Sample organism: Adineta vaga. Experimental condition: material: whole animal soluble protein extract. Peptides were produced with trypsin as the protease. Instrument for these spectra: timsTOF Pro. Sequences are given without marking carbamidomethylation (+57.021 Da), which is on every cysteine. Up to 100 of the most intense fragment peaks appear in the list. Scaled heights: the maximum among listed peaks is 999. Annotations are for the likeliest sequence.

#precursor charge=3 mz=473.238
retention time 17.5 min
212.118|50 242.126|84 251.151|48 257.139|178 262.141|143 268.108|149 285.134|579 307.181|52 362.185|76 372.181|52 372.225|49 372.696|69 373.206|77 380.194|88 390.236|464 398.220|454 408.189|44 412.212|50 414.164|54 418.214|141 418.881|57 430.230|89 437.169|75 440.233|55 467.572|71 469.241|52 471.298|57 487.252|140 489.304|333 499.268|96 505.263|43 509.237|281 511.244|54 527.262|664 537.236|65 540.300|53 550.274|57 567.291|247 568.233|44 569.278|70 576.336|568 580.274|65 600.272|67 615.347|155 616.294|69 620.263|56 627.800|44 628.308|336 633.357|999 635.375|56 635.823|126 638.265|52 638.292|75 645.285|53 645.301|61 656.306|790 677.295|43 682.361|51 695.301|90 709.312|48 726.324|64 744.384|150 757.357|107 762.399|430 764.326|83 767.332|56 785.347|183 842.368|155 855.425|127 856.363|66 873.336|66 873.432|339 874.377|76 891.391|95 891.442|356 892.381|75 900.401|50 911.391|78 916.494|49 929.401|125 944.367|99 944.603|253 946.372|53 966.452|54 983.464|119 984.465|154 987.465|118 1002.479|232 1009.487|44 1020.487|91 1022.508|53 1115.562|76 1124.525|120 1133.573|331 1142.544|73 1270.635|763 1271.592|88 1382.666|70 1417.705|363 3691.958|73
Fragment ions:
- y2 +DK, 262.14
- y3 +K, 390.24
- y4 +V, 489.30
- y5 +S, 576.34
- y6 +G, 633.36
- y7 +E, 762.40
- y8 +E, 891.44
- y9 +E, 1020.49
- y10 +L, 1133.57
- y10(2+), 567.29
- y11 +H, 1270.64
- y11(2+), 635.82
- b2 +FH, 285.13
- b3 +L, 398.22
- b4 +E, 527.26
- b5 +E, 656.31
- b6 +E, 785.35
- b7 +G, 842.37
- b8 +S, 929.40
- b11 +VKD, 1271.59
- y3-H2O, 372.23
- y3-NH3, 373.21
- y4-H2O, 471.30
- y6-H2O, 615.35
- y7-H2O, 744.38
- y7-H2O(2+), 372.70
- y8-H2O, 873.43
- y9-H2O, 1002.48
- y10-H2O, 1115.56
- b5-H2O, 638.29
- b6-H2O, 767.33
- b8-H2O, 911.39
- a2, 257.14
- a4, 499.27
- a5, 628.31
- a6, 757.36
- parent, 1417.71
- int(HL), 251.15
- int(HLE-H2O), 362.19
- int(HLE), 380.19
- int(SVKD), 430.23
- int(HLEE), 509.24
Candidate sequences:
1. FHLEEEGSVKDK - almost certain, 99%
PTMs: none; Elemental formula: C62H96N16O22; Share of listed intensity explained: 72%; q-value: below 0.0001